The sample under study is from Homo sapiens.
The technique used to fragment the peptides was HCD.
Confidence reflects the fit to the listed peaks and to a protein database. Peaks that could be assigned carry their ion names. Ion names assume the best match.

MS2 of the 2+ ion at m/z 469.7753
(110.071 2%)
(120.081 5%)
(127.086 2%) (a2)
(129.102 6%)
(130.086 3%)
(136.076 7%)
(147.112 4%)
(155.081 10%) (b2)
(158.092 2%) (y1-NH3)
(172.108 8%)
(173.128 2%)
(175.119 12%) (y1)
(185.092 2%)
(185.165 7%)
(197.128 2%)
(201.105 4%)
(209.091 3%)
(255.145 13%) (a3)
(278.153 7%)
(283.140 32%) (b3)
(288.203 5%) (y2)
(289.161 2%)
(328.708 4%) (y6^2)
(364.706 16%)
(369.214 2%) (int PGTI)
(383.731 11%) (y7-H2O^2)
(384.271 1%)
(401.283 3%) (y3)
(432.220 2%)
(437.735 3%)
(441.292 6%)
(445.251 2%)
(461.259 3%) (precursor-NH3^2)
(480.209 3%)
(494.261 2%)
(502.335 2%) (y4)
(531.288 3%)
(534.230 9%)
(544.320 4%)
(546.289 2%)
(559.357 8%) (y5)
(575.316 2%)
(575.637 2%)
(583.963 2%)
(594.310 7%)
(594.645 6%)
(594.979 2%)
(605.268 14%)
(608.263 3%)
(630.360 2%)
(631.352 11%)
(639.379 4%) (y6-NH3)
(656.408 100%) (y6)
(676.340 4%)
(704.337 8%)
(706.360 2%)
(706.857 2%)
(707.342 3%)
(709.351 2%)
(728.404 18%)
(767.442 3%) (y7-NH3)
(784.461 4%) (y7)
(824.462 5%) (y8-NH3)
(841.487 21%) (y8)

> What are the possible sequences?
PGQPGTILR 99%

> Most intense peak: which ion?
The ion at m/z 656.408 is y6, corresponding to the last 6 residues (PGTILR), charge 1+.